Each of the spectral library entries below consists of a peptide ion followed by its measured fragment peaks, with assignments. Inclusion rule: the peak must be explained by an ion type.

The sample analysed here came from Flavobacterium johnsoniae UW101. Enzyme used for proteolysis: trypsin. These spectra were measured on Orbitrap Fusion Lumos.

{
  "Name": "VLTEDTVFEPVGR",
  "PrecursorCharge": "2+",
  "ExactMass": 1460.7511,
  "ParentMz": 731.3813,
  "ions": [[704.372, 1000, "y6"], [185.164, 802, "a2"], [428.261, 800, "y4"], [1019.513, 740, "y9"], [904.488, 670, "y8"], [1249.605, 646, "y11"], [1148.555, 439, "y10"], [213.159, 432, "b2"], [803.440, 425, "y7"], [557.304, 266, "y5"], [231.097, 175, "int(TE)"], [346.125, 163, "int(TED)"], [411.234, 131, "y4-NH3"], [314.207, 127, "b3"], [215.138, 94, "int(LT)"], [203.102, 92, "int(TE-CO)"], [296.196, 91, "b3-H2O"], [641.314, 82, "b6-H2O"], [326.171, 78, "int(EPV)"], [1231.588, 78, "y11-H2O"], [213.087, 76, "int(TE-H2O)"], [232.140, 74, "y2"], [1130.544, 68, "y10-H2O"], [197.129, 67, "int(PV)"], [328.113, 62, "int(TED-H2O)"], [331.208, 62, "y3"]]
}
Assignment confidence: 99%

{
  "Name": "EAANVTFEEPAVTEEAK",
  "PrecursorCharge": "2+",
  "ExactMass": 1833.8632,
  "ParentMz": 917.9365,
  "ions": [[844.438, 1000, "y8"], [1350.636, 664, "y12"], [577.281, 535, "y5"], [1249.589, 386, "y11"], [1102.521, 345, "y10"], [973.480, 285, "y9"], [186.087, 265, "int(AN)"], [467.224, 195, "b5-H2O"], [386.166, 183, "b4"], [676.348, 154, "y6"], [485.234, 146, "b5"], [368.155, 137, "b4-H2O"], [201.086, 137, "b2"], [627.296, 133, "int(PAVTEE)"], [218.149, 130, "y2"], [476.233, 124, "y4"], [173.091, 118, "a2"], [268.165, 115, "int(PAV)"], [254.113, 114, "b3-H2O"], [186.123, 109, "int(NV-CO)"], [272.123, 107, "b3"], [369.140, 96, "b4-NH3"], [1084.509, 94, "y10-H2O"], [1449.711, 93, "y13"], [955.472, 92, "y9-H2O"], [507.207, 86, "int(TFEE)"], [360.138, 84, "int(TEE)"], [231.097, 84, "int(TE)"], [257.124, 79, "int(AAN)"], [329.181, 79, "y3-H2O"], [169.096, 75, "int(PA)"], [568.270, 69, "b6-H2O"], [457.239, 69, "a5"], [183.075, 67, "b2-H2O"], [277.117, 64, "int(FE)"], [747.381, 64, "y7"], [347.191, 60, "y3"], [406.159, 59, "int(FEE)"], [468.207, 58, "b5-NH3"], [378.165, 58, "int(TFE)"], [214.118, 57, "int(NV)"], [285.155, 56, "int(ANV)"], [498.254, 55, "int(PAVTE)"], [259.092, 52, "int(EE)"], [249.123, 52, "int(TF)"], [298.138, 51, "int(EPA)"], [1332.627, 50, "y12-H2O"], [826.431, 48, "y8-H2O"], [369.213, 46, "int(PAVT)"], [1231.580, 44, "y11-H2O"], [147.112, 43, "y1"], [201.123, 42, "y2-NH3"], [200.139, 41, "y2-H2O"], [458.223, 40, "y4-H2O"], [462.233, 38, "int(NVTF)"], [358.172, 36, "a4"], [427.181, 36, "int(EEPA)"]]
}
Assignment confidence: 99%

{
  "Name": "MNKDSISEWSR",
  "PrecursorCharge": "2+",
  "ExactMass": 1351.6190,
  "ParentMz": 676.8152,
  "ions": [[979.444, 1000, "y8"], [864.417, 677, "y7"], [664.303, 409, "y5"], [1107.539, 290, "y9"], [554.274, 234, "y9++"], [777.387, 190, "y6"], [611.295, 133, "y10++"], [448.229, 121, "y3"], [243.144, 108, "int(NK)"], [1221.577, 103, "y10"], [246.090, 103, "b2"], [668.304, 92, "precursor-NH3++"], [489.211, 83, "b4"], [961.439, 59, "y8-H2O"], [602.782, 56, "y10-NH3++"], [559.265, 52, "y4-H2O"], [357.158, 51, "b3-NH3"], [244.129, 51, "int(KD)"], [846.408, 50, "y7-H2O"], [229.064, 49, "b2-NH3"], [1090.514, 44, "y9-NH3"], [358.171, 42, "int(NKD)"], [577.270, 41, "y4"], [472.183, 39, "b4-NH3"], [262.151, 36, "y2"], [661.333, 36, "a6"], [374.186, 36, "b3"], [962.424, 33, "y8-NH3"], [689.326, 28, "b6"], [175.118, 25, "y1"], [576.245, 24, "b5"], [647.278, 22, "y5-NH3"]]
}
Assignment confidence: 99%

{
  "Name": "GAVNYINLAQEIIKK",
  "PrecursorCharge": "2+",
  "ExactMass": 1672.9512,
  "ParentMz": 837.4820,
  "ions": [[1056.643, 1000, "y9"], [1169.726, 783, "y10"], [829.514, 457, "y7"], [505.242, 366, "b5"], [275.207, 305, "y2"], [1446.834, 292, "y12"], [250.119, 254, "int(NY-CO)"], [1332.783, 214, "y11"], [488.214, 211, "b5-NH3"], [477.246, 202, "a5"], [214.118, 187, "int(VN)"], [388.293, 187, "y3"], [758.479, 179, "y6"], [278.112, 150, "int(NY)"], [228.135, 149, "b3"], [1039.616, 136, "y9-NH3"], [942.604, 130, "y8"], [442.230, 126, "int(LAQE)"], [329.146, 115, "int(AQE)"], [342.177, 115, "b4"], [391.196, 103, "int(NYI)"]]
}
Assignment confidence: 99%